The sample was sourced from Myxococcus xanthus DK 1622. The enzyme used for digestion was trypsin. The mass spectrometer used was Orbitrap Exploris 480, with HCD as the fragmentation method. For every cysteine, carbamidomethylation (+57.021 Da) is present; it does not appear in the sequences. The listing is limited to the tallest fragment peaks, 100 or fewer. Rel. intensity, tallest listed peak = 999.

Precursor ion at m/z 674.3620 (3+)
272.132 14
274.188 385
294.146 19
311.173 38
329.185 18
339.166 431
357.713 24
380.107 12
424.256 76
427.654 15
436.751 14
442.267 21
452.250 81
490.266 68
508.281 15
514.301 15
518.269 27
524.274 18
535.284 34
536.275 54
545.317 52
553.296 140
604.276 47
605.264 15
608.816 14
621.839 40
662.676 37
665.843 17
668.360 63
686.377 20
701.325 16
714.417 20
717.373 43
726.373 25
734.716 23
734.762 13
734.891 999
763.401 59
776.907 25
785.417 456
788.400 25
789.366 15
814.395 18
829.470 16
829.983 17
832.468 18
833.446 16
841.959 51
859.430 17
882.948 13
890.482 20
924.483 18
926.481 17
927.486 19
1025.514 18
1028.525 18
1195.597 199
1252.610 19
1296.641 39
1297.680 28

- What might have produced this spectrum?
  [Gln->pyro-Glu]-QLNLTPEQLEVLDRDVR, near certain, 99%

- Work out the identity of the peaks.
  274.19  y2
311.17  a3
329.19  internal NLT
339.17  b3
424.26  a4
436.75  y7^2
442.27  internal LNLT
452.25  b4
535.28  b5-H2O
536.28  b5-NH3
545.32  y4
553.30  b5
621.84  y10^2
668.36  prec-H2O^3
726.37  y12-NH3^2
734.89  y12^2
776.91  y13-NH3^2
785.42  y13^2
833.45  y14-NH3^2
841.96  y14^2

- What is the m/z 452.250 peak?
  Ion: b4. m/z: 452.250. Corresponds to the first 4 residues (QLNL), charge 1+.

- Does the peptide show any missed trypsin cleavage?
  Number missed: 1, directly after R14.

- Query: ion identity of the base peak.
  The annotation at m/z 734.891 is y12^2, which stands for the last 12 residues (PEQLEVLDRDVR), charge 2+.

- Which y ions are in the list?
  y2, y4, y7, y10, y12, y13 and y14.